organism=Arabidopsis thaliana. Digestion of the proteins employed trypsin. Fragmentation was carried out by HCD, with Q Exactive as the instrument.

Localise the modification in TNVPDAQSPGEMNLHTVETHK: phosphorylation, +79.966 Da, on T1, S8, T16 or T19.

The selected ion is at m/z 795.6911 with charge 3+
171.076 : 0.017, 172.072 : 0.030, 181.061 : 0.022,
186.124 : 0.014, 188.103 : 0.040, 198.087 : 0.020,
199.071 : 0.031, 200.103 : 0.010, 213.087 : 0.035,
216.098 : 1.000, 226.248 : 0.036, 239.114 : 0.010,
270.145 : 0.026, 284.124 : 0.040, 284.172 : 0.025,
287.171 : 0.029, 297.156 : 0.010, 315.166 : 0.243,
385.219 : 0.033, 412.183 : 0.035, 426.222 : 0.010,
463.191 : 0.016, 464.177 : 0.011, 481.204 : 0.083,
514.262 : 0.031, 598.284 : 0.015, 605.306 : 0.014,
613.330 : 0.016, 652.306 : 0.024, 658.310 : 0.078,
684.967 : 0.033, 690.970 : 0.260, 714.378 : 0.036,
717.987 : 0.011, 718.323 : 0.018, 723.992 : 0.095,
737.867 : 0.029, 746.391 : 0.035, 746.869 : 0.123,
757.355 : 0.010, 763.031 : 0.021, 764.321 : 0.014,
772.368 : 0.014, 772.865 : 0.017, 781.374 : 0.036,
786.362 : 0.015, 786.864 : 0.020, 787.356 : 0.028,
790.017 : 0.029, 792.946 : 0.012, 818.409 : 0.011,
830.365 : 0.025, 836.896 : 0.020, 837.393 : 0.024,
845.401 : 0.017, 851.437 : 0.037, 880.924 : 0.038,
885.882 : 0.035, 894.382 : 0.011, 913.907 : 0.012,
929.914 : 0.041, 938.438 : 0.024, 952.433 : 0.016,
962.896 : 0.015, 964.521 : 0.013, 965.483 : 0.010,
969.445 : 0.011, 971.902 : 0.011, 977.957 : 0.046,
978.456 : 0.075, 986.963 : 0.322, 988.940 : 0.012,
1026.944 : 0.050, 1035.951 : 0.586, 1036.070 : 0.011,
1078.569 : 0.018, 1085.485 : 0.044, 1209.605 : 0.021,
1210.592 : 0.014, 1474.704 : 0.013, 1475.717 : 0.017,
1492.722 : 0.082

TNVPDAQS[Phospho]PGEMNLHTVETHK, with S8 as the site. Take b2 at 216.098, b3 at 315.166 and y18²⁺ at 1035.951: this evidence fits S8 and not T1. The ions y13²⁺ at 746.869, y7 at 851.437 and y13 at 1492.722 fit S8 and not T16. A modification at S8 accounts for y13²⁺ at 746.869, y7 at 851.437 and y13 at 1492.722, whereas one at T19 does not.

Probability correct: 0.99
Peak labels:
b2: 216.098
y18²⁺: 1035.951
y18-H3PO4²⁺: 986.963
y18³⁺: 690.970
b3: 315.166
y13²⁺: 746.869
y19³⁺: 723.992
y13: 1492.722
y18-H2O²⁺: 1026.944
y19²⁺: 1085.485
y16²⁺: 929.914
PDA internal: 284.124
a2: 188.103
y16-H3PO4²⁺: 880.924
y7: 851.437
y6: 714.378
y14-H3PO4²⁺: 781.374
PDAQ internal: 412.183
PD internal: 213.087
y15-NH3²⁺: 885.882
y3: 385.219
b2-NH3: 199.071
y4: 514.262
a3: 287.171
p-NH3³⁺: 790.017
b15-H3PO4²⁺: 787.356
y2: 284.172
y14²⁺: 830.365
y17-H3PO4²⁺: 938.438
p-H3PO4³⁺: 763.031
y10: 1209.605
b2-H2O: 198.087
y9: 1078.569
y15-H3PO4²⁺: 845.401
y13-H2O iso1: 1475.717
y5: 613.330
b6: 598.284
y10²⁺: 605.306
y13-H2O: 1474.704
y8: 964.521
b3-H2O: 297.156
y7²⁺: 426.222
HT internal: 239.114
AQ internal: 200.103